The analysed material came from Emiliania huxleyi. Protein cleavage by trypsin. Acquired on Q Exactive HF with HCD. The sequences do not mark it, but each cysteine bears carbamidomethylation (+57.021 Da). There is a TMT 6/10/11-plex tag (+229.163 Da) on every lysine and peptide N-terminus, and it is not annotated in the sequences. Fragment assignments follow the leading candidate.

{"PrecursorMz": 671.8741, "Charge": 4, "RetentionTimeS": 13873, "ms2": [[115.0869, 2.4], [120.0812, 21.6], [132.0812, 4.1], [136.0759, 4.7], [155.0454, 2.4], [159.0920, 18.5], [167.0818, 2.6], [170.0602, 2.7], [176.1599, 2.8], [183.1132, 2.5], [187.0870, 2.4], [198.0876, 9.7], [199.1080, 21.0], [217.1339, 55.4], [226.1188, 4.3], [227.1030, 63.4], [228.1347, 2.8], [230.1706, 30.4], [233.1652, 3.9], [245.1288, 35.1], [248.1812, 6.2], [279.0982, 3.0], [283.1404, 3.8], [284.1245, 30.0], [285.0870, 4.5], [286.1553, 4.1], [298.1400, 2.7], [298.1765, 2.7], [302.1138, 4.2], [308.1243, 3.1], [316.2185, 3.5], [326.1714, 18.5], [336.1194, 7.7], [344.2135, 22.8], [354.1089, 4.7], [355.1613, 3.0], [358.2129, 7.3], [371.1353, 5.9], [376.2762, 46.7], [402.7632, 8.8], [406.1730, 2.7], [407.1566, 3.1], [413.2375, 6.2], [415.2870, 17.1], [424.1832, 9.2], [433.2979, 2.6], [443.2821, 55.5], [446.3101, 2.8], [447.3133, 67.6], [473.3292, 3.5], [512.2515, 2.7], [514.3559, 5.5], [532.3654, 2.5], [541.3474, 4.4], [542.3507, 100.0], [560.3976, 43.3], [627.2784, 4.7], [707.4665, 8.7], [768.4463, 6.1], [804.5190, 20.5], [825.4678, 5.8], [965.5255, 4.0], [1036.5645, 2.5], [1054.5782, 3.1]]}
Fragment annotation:
376.2762	y1 +K
447.3133	y2 +A
560.3976	y3 +L
707.4665	y4 +F
804.5190	y5 +P
402.7632	y5++
344.2135	b1 +N
443.2821	b2 +V
542.3507	b3 +V
768.4463	b5 +PE
825.4678	b6 +G
1054.5782	b9 +ASA
965.5255	b8-H2O
1036.5645	b9-H2O
316.2185	a1
415.2870	a2
514.3559	a3
199.1080	int. PE-CO
217.1339	int. PF-CO
227.1030	int. PE
245.1288	int. PF
284.1245	int. PEG
286.1553	int. VW
298.1400	int. APE
298.1765	int. SIP
302.1138	int. WD
326.1714	int. VPE
355.1613	int. PEGA
358.2129	int. IPF
512.2515	int. PEVW
627.2784	int. PEVWD
120.0812	F immonium
159.0920	W immonium
230.1706	tag ion
Shortlist:
#1 NVVPEGASAPEVWDSIPFLAK - 99%
PTMs: only the fixed ones | Elemental formula: C119[13C]8H196N26[15N]2O35 | Error: +1.7 ppm | Bond coverage: 11 of 20 | Observed mass: 2683.467 Da | Peptide ends: one end was not made by the enzyme